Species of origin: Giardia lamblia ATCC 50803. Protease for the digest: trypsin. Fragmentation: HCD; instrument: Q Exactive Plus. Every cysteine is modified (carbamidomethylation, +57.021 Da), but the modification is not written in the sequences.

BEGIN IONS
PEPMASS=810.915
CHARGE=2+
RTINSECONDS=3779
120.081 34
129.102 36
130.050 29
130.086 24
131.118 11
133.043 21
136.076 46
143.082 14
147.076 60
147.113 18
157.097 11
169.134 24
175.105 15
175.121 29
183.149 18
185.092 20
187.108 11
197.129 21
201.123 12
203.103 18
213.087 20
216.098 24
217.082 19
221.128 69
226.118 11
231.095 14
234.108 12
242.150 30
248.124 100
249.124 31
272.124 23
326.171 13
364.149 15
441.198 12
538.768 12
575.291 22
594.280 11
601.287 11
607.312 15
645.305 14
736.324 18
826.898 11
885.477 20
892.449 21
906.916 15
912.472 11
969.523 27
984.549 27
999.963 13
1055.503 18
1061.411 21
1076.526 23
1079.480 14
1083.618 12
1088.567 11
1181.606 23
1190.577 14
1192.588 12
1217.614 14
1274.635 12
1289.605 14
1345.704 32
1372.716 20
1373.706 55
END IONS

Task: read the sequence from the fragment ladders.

Neutral precursor mass: 1619.815 Da, from m/z 810.915 at charge 2+.

The y series is read from the C-terminus and starts from water plus a proton (19.018):
y1 147.076: +128.058 = Q
y2 248.124: +101.048 = T
y(n) 885.477: +637.353 = a gap, left open
y(n) 984.549: +99.072 = V
y(n) 1083.618: +99.069 = V
y(n) 1372.716: +289.098 = a gap, left open
The whole peptide (MH+) lies 248.11 above the last y ion, matching tentatively F + T, order unknown

b ladder from the N-terminus, baseline proton = 1.007:
b2 249.124: +248.117 = tentatively F + T, order unknown
b3 364.149: +115.025 = D
b(n) 892.449: +528.300 = a gap, left open
b(n) 1088.567: +196.118 = tentatively P + V, order unknown
b(n) 1217.614: +129.047 = E
b(n) 1274.635: +57.021 = G
b(n) 1373.706: +99.071 = V
Final b -> MH+ less water: 229.11 = tentatively Q + T, order unknown

Given the precursor mass, the b ion at 364.149 and the y ion at 1083.618 break bonds that are 174.06 apart: perhaps S + S
Given the precursor mass, the b ion at 892.449 and the y ion at 885.477 break bonds that are 156.10 apart: R

From these steps alone: <gap 248.117>D<gap 174.06>VVR<gap 196.118>EGVTQ.

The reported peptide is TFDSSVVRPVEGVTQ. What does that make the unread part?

248.117 Da is TF, whose residues add up to 248.116.
174.06 Da is SS, whose residues add up to 174.064.
196.118 Da is PV, whose residues add up to 196.121.
Its calculated mass is 1619.816 Da, and the precursor gives 1619.815.

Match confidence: confident, 99%
Ion assignments: F immonium at 120.081, y1-NH3 at 130.050, y1 at 147.076, a2 at 221.128, y2-NH3 at 231.095, y2 at 248.124, b2 at 249.124, int. PVE at 326.171, b3 at 364.149, y8 at 885.477, b8 at 892.449, y9 at 984.549, y10 at 1083.618, b10 at 1088.567, b11 at 1217.614, b12 at 1274.635, a13 at 1345.704, y13 at 1372.716, b13 at 1373.706